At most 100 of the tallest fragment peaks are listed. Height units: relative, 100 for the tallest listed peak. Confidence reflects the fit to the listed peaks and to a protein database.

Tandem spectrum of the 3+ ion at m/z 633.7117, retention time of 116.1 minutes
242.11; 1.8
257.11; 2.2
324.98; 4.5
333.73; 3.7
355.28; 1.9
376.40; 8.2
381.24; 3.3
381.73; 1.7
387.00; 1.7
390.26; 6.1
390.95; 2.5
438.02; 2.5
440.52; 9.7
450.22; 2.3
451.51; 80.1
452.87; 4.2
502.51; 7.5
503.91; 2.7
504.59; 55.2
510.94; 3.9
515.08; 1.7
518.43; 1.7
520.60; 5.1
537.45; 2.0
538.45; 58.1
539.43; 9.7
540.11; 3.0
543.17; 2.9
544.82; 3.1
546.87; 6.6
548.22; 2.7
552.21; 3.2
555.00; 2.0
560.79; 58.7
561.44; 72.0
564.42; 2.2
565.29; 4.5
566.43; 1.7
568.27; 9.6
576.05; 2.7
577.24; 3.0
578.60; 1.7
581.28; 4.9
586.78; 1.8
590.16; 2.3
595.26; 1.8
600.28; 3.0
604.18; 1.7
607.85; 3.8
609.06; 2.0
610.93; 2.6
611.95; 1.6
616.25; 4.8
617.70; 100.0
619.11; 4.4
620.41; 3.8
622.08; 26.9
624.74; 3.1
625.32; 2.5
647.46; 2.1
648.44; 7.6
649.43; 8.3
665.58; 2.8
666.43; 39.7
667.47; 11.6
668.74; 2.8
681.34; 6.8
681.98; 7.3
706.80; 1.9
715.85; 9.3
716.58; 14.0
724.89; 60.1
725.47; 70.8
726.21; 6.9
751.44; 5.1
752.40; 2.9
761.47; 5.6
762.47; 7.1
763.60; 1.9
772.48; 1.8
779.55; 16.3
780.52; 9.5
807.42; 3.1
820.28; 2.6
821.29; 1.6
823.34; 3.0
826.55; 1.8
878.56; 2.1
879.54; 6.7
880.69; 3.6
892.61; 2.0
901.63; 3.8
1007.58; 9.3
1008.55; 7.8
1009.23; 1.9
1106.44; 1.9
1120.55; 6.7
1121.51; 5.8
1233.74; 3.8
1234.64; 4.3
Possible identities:
1. [TMTpro]-AFDLQQILQSK[TMTpro] (prob. 0.99)
Precursor mass error: +0.5 ppm
Matched intensity: 58%
Backbone bonds with an ion: 8 of 10
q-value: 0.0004
Species: Mus musculus
Order not fixed by the main ion series: F2-L4
Assignments: b1 (376.40), b5^2+ (440.52), y1 (451.51), b6^2+ (504.59), y6^2+ (510.94), y2 (538.45), y2 13C (539.43), b7^2+ (560.79), b8^2+ (617.70), b3-H2O (620.41), y3-H2O (648.44), y3-NH3 (649.43), y3 (666.43), y3 13C (667.47), b10-H2O^2+ (715.85), b10^2+ (724.89), b4 (751.44), b4 13C (752.40), y4 (779.55), y4 13C (780.52), b5 (879.54), b5 13C (880.69), y5 (892.61), b6 (1007.58), b8 (1233.74)

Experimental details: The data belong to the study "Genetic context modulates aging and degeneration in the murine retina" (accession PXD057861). Source species: Mus musculus. Sample conditions: material: retina; mixed conditions: nine mouse strains at 4, 12 and 18 months, both sexes, plus pooled carrier channel. Protease for the digest: trypsin. Spectra from Orbitrap Eclipse, fragmentation method CID. Fragment m/z values are accurate only to about 0.5.